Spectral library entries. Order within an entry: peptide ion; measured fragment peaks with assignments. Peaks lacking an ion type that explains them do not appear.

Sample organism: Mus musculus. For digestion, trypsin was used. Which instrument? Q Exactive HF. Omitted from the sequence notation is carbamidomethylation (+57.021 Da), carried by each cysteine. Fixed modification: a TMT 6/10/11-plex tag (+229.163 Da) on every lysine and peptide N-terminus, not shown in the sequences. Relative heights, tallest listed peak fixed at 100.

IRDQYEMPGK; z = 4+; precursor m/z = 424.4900
102.056 44 imm. E
104.053 23 imm. M
136.076 29 imm. Y
230.170 34 tag ion
265.679 15 y3^2
307.695 32 b3^2
343.254 5 b1
371.725 27 b4^2
376.276 33 y1
433.298 100 y2
453.257 13 b5^2
517.778 42 b6^2
530.351 41 y3
597.356 10 b3-NH3
614.384 9 b3
725.416 13 b4-NH3
742.442 5 b4
1006.548 6 a6
1034.544 5 b6
ID confidence: 0.99

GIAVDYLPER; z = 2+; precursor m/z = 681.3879
102.056 5 imm. E
112.088 4 imm. R-NH3
136.076 32 imm. Y
158.093 6 y1-NH3
175.119 34 y1
230.171 100 tag ion
287.192 8 b1
372.281 6 a2
384.189 12 y3-NH3
400.277 9 b2
401.215 7 y3
471.314 10 b3
570.384 12 b4
657.416 8 a5
677.363 18 y5
685.410 30 b5
820.479 4 a6
848.473 8 b6
ID confidence: 0.99

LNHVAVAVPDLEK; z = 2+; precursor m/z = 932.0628
110.072 8 imm. H
213.087 3 internal PD
230.171 100 tag ion
242.150 3 internal AVA
252.110 7 internal NH
315.260 18 a1
326.171 3 internal PDL
343.255 30 b1
351.178 5 internal NHV
376.276 32 y1
422.215 5 internal NHVA
429.302 4 a2
457.298 28 b2
505.320 8 y2
566.362 25 a3
594.357 43 b3
618.404 27 y3
665.432 9 a4
693.426 26 b4
764.463 28 b5
830.484 48 y5
835.535 4 a6
863.532 17 b6
929.554 6 y6
934.569 20 b7
1000.590 8 y7
1033.640 7 b8
1099.660 4 y8
1170.697 7 y9
ID confidence: 0.99